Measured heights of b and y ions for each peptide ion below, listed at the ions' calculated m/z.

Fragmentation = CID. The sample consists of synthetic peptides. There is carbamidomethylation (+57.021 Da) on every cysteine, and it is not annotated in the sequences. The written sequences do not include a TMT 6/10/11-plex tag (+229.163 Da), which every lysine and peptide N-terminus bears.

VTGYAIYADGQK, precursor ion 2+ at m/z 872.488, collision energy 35
329.239 200 b1
376.276 150 y1
430.286 70 b2
487.308 110 b3
504.334 30 y2
561.356 999 y3
650.371 250 b4
676.383 140 y4
721.408 410 b5
747.420 200 y5
834.492 390 b6
910.483 380 y6
997.556 200 b7
1023.567 210 y7
1068.593 100 b8
1094.604 210 y8
1183.620 729 b9
1240.641 20 b10
1257.668 60 y9
1314.689 110 y10
1368.700 50 b11
1415.737 250 y11

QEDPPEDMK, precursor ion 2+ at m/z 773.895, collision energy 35
358.229 40 b1
376.276 30 y1
473.249 10 y6^2
487.271 60 b2
507.316 200 y2
530.763 20 y7^2
602.298 999 b3
622.343 30 y3
699.351 10 b4
751.386 30 y4
848.439 30 y5
925.446 10 b6
945.491 909 y6
1040.473 100 b7
1060.518 20 y7
1171.514 10 b8
1189.561 10 y8

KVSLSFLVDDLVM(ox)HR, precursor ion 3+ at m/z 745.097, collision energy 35
387.268 30 b3^2
443.810 40 b4^2
459.213 10 y3
487.326 50 b5^2
558.282 20 y4
560.860 100 b6^2
617.402 140 b7^2
666.936 50 b8^2
671.366 50 y5
724.450 999 b9^2
781.963 220 b10^2
786.393 30 y6
838.505 80 b11^2
888.040 30 b12^2
901.420 50 y7
961.557 20 b13^2
1000.488 40 y8
1030.087 20 b14^2
1113.572 10 y9

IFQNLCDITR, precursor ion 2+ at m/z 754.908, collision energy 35
276.167 50 y2
343.254 310 b1
389.251 569 y3
490.323 200 b2
504.278 60 y4
618.381 190 b3
664.308 100 y5
732.424 360 b4
777.392 80 y6
845.508 270 b5
891.435 220 y7
1005.539 120 b6
1019.494 170 y8
1120.566 999 b7
1166.562 849 y9
1233.650 140 b8
1334.698 130 b9

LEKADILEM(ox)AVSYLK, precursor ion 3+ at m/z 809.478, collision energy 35
326.715 14 y3^2
343.254 70 b1
376.276 619 y1
415.281 70 b3^2
455.284 28 y6^2
472.297 42 b2
489.360 408 y2
508.313 929 b5^2
528.802 84 y7^2
564.855 267 b6^2
593.323 98 y8^2
621.397 380 b7^2
649.865 70 y9^2
652.423 520 y3
685.918 774 b8^2
706.407 56 y10^2
739.455 999 y4
759.436 900 b9^2
763.921 239 y11^2
794.955 830 b10^2
799.439 450 y12^2
829.555 42 b3
838.524 310 y5
844.489 816 b11^2
888.005 450 b12^2
900.592 28 b4
909.561 169 y6
969.537 225 b13^2
978.068 42 y13^2
1015.619 155 b5
1026.079 366 b14^2
1042.589 28 y14^2
1056.596 84 y7
1128.703 56 b6
1185.639 70 y8
1241.787 155 b7
1298.723 56 y9
1370.830 42 b8
1411.807 127 y10
1526.834 14 y11

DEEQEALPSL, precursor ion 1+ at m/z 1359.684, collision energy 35
474.240 20 b2
603.282 40 b3
731.341 60 b4
860.383 220 b5
931.421 609 b6
1044.505 999 b7
1141.557 20 b8
1228.589 40 b9

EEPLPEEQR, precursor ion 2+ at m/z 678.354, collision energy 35
303.178 370 y2
359.213 230 b1
432.220 190 y3
488.255 659 b2
561.263 10 y4
585.308 100 b3
658.315 190 y5
698.392 569 b4
771.400 20 y6
795.445 20 b5
868.452 999 y7
924.488 370 b6
997.495 210 y8
1053.530 629 b7
1181.589 140 b8